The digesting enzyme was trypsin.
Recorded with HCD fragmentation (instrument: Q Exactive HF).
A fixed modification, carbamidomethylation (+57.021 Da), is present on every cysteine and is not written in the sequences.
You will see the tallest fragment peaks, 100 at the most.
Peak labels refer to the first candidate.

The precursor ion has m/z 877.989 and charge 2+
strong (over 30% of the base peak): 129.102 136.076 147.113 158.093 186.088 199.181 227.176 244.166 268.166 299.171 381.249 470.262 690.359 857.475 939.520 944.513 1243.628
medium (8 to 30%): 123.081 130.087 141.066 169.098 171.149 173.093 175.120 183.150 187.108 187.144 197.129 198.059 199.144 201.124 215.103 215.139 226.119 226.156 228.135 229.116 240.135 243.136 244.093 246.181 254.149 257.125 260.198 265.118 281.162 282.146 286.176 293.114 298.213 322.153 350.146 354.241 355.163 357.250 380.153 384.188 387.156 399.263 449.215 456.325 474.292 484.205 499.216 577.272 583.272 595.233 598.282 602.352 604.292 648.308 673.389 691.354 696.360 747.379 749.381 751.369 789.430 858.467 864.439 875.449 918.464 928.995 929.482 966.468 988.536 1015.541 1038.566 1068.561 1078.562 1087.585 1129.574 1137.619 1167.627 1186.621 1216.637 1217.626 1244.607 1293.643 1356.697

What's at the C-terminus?
Lysine, symbol K.

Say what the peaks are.
y1-H2O	129.102
y1-NH3	130.087
y1	147.113
a2	199.181
b2	227.176
int LGG	228.135
y2	260.198
int LAT-H2O	268.166
int LAT	286.176
b3	298.213
b4-H2O	381.249
int PSAQ	384.188
b4	399.263
y4	474.292
int PSAQD	499.216
int PSAQDV	598.282
y5	602.352
y6	673.389
y8	857.475
y9	944.513
y10	1015.541
y11	1129.574
y12	1186.621
y13	1243.628

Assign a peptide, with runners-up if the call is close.
  LLATLGGNASPSAQDVLK [99%]

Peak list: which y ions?
y1, y2, y4, y5, y6, y8, y9, y10, y11, y12 and y13.

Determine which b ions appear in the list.
b2, b3 and b4.

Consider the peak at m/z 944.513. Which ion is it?
Ion y9 is the peak at m/z 944.513: the last 9 residues (SPSAQDVLK), charge 1+.

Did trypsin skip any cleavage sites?
Zero.